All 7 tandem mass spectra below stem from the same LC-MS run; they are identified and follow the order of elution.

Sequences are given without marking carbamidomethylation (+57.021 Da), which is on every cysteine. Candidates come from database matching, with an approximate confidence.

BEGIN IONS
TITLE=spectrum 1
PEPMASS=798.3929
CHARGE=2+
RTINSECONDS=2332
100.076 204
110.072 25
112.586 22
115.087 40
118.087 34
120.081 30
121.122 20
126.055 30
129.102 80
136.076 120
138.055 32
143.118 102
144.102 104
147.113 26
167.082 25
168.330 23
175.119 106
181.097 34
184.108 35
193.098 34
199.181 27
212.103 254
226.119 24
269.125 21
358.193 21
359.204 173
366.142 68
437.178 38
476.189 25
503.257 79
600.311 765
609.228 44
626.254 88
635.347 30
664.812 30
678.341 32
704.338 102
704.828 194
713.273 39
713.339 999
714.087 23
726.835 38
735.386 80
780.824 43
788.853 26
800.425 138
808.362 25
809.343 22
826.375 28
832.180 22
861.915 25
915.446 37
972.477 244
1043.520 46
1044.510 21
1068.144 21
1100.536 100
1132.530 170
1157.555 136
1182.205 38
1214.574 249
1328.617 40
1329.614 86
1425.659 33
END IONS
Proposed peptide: GLPNGGGAGDSLPGSPSR
Confidence in the match: 99%
Mods: none
Calculated mass: 1594.7699 Da
Matched intensity: 69%
Peak annotations:
m/z 143.12: a(2)
m/z 175.12: y(1)
m/z 184.11: internal PN-28
m/z 212.10: internal PN
m/z 269.13: internal PNG
m/z 359.20: y(3)
m/z 503.26: y(5)
m/z 600.31: y(6)
m/z 664.81: y(15)^2+
m/z 704.34: y(16)-18^2+
m/z 704.83: y(16)-17^2+
m/z 713.34: y(16)^2+
m/z 800.43: y(8)
m/z 915.45: y(9)
m/z 972.48: y(10)
m/z 1043.52: y(11)
m/z 1100.54: y(12)
m/z 1132.53: b(14)-18
m/z 1157.56: y(13)
m/z 1214.57: y(14)
m/z 1328.62: y(15)
m/z 1425.66: y(16)

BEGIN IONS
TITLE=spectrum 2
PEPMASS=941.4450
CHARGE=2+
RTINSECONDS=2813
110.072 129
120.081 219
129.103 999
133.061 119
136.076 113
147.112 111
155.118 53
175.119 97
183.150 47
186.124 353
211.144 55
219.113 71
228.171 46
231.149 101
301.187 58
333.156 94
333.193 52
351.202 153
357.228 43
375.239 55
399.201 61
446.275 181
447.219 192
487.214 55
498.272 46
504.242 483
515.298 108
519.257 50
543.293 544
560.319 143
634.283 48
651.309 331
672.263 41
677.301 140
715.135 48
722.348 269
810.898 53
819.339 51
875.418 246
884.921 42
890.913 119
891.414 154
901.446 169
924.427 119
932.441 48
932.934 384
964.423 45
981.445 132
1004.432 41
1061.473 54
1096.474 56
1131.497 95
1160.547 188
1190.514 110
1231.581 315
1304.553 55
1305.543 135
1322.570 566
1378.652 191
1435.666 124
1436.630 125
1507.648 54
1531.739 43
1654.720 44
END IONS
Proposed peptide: KVFANPEDCVAFGKGEN
Confidence in the match: 99%
Mods: only the fixed ones
Calculated mass: 1880.8727 Da
Matched intensity: 66%
Peak annotations:
m/z 120.08: F immonium
m/z 133.06: y(1)
m/z 186.12: internal GK
m/z 211.14: b(2)-17
m/z 219.11: internal FA
m/z 228.17: b(2)
m/z 333.16: internal FAN
m/z 333.19: internal FGK
m/z 357.23: b(3)-18
m/z 375.24: b(3)
m/z 446.28: b(4)
m/z 447.22: y(4)
m/z 487.21: y(5)-17
m/z 504.24: y(5)
m/z 543.29: b(5)-17
m/z 560.32: b(5)
m/z 634.28: y(6)-17
m/z 651.31: y(6)
m/z 672.26: internal PEDCVA
m/z 722.35: y(7)
m/z 810.90: b(15)^2+
m/z 875.42: b(16)^2+
m/z 901.45: b(8)
m/z 932.44: precursor-18^2+
m/z 932.93: precursor-17^2+
m/z 964.42: y(9)-17
m/z 981.45: y(9)
m/z 1061.47: b(9)
m/z 1096.47: y(10)
m/z 1160.55: b(10)
m/z 1231.58: b(11)
m/z 1304.55: y(12)-18
m/z 1305.54: y(12)-17
m/z 1322.57: y(12)
m/z 1378.65: b(12)
m/z 1435.67: b(13)
m/z 1507.65: y(14)
m/z 1654.72: y(15)

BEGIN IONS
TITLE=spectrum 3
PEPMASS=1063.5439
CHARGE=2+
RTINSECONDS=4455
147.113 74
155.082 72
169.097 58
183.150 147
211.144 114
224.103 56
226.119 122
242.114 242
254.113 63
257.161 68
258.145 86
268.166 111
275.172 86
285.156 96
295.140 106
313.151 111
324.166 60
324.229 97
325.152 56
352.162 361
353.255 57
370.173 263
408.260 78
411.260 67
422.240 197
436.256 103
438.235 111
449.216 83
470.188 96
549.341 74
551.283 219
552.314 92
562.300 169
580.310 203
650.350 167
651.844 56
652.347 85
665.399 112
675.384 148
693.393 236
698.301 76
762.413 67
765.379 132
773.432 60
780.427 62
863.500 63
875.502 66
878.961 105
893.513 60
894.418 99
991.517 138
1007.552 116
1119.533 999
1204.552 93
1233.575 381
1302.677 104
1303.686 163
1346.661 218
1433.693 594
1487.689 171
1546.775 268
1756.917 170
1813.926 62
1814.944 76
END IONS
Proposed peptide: SGPAGPILSLNPQEDVEFQK
Confidence in the match: 99%
Mods: none
Calculated mass: 2125.0691 Da
Matched intensity: 87%
Peak annotations:
m/z 147.11: y(1)
m/z 155.08: internal GP
m/z 169.10: internal PA
m/z 183.15: internal PI-28
m/z 211.14: internal PI
m/z 224.10: b(3)-18
m/z 226.12: internal PQ
m/z 242.11: b(3)
m/z 257.16: y(2)-18
m/z 258.15: y(2)-17
m/z 268.17: internal GPI
m/z 275.17: y(2)
m/z 285.16: a(4)
m/z 295.14: b(4)-18
m/z 313.15: b(4)
m/z 324.23: internal PIL
m/z 352.16: b(5)-18
m/z 370.17: b(5)
m/z 411.26: internal PILS
m/z 422.24: y(3)
m/z 436.26: internal PAGPI
m/z 449.22: b(6)-18
m/z 470.19: internal PQED
m/z 549.34: internal PAGPIL
m/z 551.28: y(4)
m/z 552.31: a(7)
m/z 562.30: b(7)-18
m/z 580.31: b(7)
m/z 650.35: y(5)
m/z 665.40: a(8)
m/z 675.38: b(8)-18
m/z 693.39: b(8)
m/z 698.30: internal PQEDVE
m/z 762.41: b(9)-18
m/z 765.38: y(6)
m/z 780.43: b(9)
m/z 875.50: b(10)-18
m/z 878.96: y(15)^2+
m/z 893.51: b(10)
m/z 894.42: y(7)
m/z 991.52: y(18)^2+
m/z 1007.55: b(11)
m/z 1119.53: y(9)
m/z 1233.58: y(10)
m/z 1346.66: y(11)
m/z 1433.69: y(12)
m/z 1546.78: y(13)
m/z 1756.92: y(15)
m/z 1813.93: y(16)
m/z 1814.94: y(16) isotope

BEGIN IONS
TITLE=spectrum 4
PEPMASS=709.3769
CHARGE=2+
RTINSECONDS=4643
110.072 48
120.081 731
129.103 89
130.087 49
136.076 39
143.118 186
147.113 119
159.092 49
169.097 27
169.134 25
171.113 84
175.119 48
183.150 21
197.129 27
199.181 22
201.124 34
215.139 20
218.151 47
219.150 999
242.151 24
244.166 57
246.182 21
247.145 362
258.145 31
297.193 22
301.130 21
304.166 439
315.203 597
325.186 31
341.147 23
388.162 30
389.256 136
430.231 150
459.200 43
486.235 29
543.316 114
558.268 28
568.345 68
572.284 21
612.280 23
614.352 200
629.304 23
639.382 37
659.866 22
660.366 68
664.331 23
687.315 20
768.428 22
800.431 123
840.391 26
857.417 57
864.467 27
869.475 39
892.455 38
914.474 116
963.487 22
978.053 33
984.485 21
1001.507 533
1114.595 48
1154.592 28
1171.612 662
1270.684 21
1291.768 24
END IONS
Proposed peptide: FVGISNWALDPAK
Confidence in the match: 99%
Mods: none
Calculated mass: 1416.7402 Da
Matched intensity: 84%
Peak annotations:
m/z 120.08: F immonium
m/z 129.10: y(1)-18
m/z 130.09: y(1)-17
m/z 143.12: internal GI-28
m/z 147.11: y(1)
m/z 159.09: W immonium
m/z 169.10: internal PA
m/z 171.11: internal GI
m/z 201.12: y(2)-17
m/z 218.15: y(2)
m/z 219.15: a(2)
m/z 247.15: b(2)
m/z 258.15: internal GIS
m/z 297.19: y(3)-18
m/z 301.13: internal NW
m/z 304.17: b(3)
m/z 315.20: y(3)
m/z 388.16: internal SNW
m/z 430.23: y(4)
m/z 459.20: internal SNWA
m/z 486.24: internal WALD
m/z 543.32: y(5)
m/z 614.35: y(6)
m/z 800.43: y(7)
m/z 914.47: y(8)
m/z 984.49: y(9)-17
m/z 1001.51: y(9)
m/z 1114.60: y(10)
m/z 1154.59: y(11)-17
m/z 1171.61: y(11)
m/z 1270.68: y(12)

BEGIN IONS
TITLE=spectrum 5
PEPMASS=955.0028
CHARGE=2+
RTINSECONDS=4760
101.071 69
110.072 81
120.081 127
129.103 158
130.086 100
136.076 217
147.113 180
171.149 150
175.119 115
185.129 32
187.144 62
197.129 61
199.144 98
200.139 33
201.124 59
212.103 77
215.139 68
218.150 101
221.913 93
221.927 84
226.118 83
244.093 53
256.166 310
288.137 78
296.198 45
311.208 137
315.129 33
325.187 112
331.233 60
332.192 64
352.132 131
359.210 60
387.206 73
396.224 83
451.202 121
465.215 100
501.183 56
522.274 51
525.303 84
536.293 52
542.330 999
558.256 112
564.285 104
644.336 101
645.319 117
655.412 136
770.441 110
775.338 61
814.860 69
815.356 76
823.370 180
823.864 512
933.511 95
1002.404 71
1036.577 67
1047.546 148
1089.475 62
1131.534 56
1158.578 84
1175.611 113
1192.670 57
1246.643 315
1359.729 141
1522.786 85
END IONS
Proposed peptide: VVGMYLAQNYDIPNLAK
Confidence in the match: 99%
Mods: none
Calculated mass: 1907.9815 Da
Matched intensity: 62%
Peak annotations:
m/z 101.07: Q immonium
m/z 129.10: y(1)-18
m/z 130.09: y(1)-17
m/z 136.08: Y immonium
m/z 147.11: y(1)
m/z 171.15: a(2)
m/z 185.13: internal LA
m/z 199.14: b(2)
m/z 200.14: y(2)-18
m/z 201.12: y(2)-17
m/z 212.10: internal PN
m/z 218.15: y(2)
m/z 256.17: b(3)
m/z 288.14: internal VGM
m/z 325.19: internal IPN
m/z 331.23: y(3)
m/z 352.13: internal GMY
m/z 359.21: a(4)
m/z 387.21: b(4)
m/z 396.22: internal PNLA
m/z 451.20: internal VGMY
m/z 465.22: internal GMYL
m/z 525.30: y(5)-17
m/z 542.33: y(5)
m/z 655.41: y(6)
m/z 770.44: y(7)
m/z 933.51: y(8)
m/z 1047.55: y(9)
m/z 1158.58: y(10)-17
m/z 1175.61: y(10)
m/z 1246.64: y(11)
m/z 1359.73: y(12)
m/z 1522.79: y(13)

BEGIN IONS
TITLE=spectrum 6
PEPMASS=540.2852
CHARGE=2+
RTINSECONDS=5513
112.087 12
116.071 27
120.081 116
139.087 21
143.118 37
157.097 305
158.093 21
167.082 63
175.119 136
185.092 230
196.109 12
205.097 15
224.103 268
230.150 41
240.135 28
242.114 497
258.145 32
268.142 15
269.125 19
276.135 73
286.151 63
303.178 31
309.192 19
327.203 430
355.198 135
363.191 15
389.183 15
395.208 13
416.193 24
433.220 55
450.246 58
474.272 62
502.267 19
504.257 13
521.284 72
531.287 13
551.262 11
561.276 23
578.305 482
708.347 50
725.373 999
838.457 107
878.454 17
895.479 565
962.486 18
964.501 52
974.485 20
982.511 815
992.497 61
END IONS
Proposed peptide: PSGIFGAFQR
Confidence in the match: 99%
Mods: none
Calculated mass: 1078.5560 Da
Matched intensity: 94%
Peak annotations:
m/z 112.09: R-17 immonium
m/z 120.08: F immonium
m/z 157.10: a(2)
m/z 158.09: y(1)-17
m/z 167.08: b(2)-18
m/z 175.12: y(1)
m/z 185.09: b(2)
m/z 205.10: internal FG
m/z 224.10: b(3)-18
m/z 240.14: internal SGI-18
m/z 242.11: b(3)
m/z 258.15: internal SGI
m/z 276.14: internal FQ
m/z 286.15: y(2)-17
m/z 303.18: y(2)
m/z 327.20: a(4)
m/z 355.20: b(4)
m/z 363.19: y(6)^2+
m/z 433.22: y(3)-17
m/z 450.25: y(3)
m/z 474.27: a(5)
m/z 502.27: b(5)
m/z 504.26: y(4)-17
m/z 521.28: y(4)
m/z 561.28: y(5)-17
m/z 578.31: y(5)
m/z 708.35: y(6)-17
m/z 725.37: y(6)
m/z 838.46: y(7)
m/z 878.45: y(8)-17
m/z 895.48: y(8)
m/z 964.50: y(9)-18
m/z 982.51: y(9)

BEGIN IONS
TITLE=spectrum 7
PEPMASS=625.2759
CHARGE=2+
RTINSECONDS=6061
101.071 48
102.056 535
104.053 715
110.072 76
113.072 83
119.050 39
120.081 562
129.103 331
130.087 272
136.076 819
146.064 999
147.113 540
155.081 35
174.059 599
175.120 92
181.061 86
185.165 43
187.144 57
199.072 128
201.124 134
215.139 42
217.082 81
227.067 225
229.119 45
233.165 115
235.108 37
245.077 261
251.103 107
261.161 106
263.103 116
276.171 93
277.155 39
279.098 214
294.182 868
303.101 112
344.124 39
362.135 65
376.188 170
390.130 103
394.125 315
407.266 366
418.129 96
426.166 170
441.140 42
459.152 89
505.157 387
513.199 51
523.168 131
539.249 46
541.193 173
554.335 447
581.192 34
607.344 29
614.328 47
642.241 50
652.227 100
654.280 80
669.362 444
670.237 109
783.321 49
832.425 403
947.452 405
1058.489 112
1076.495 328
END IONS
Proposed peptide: (+42.01)-MEDYDFLFK
Confidence in the match: 99%
Mods: acetylation on the N-terminus
Calculated mass: 1248.5373 Da
Matched intensity: 85%
Peak annotations:
m/z 102.06: E immonium
m/z 104.05: M immonium
m/z 120.08: F immonium
m/z 129.10: y(1)-18
m/z 130.09: y(1)-17
m/z 136.08: Y immonium
m/z 146.06: a(1)
m/z 147.11: y(1)
m/z 174.06: b(1)
m/z 217.08: internal ED-28
m/z 227.07: internal ED-18
m/z 233.17: internal FL-28
m/z 235.11: internal DF-28
m/z 245.08: internal ED
m/z 251.10: internal DY-28
m/z 261.16: internal FL
m/z 263.10: internal DF
m/z 276.17: y(2)-18
m/z 277.16: y(2)-17
m/z 279.10: internal DY
m/z 294.18: y(2)
m/z 303.10: b(2)
m/z 376.19: internal DFL
m/z 390.13: a(3)
m/z 394.13: internal DYD
m/z 407.27: y(3)
m/z 418.13: b(3)
m/z 426.17: internal YDF
m/z 523.17: internal EDYD
m/z 539.25: internal YDFL
m/z 541.19: internal DYDF
m/z 554.34: y(4)
m/z 581.19: b(4)
m/z 669.36: y(5)
m/z 832.43: y(6)
m/z 947.45: y(7)
m/z 1058.49: y(8)-18
m/z 1076.50: y(8)

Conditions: The sample was obtained from Homo sapiens. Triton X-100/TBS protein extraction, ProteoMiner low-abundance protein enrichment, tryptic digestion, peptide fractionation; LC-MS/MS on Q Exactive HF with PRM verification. Fragmentation used: HCD.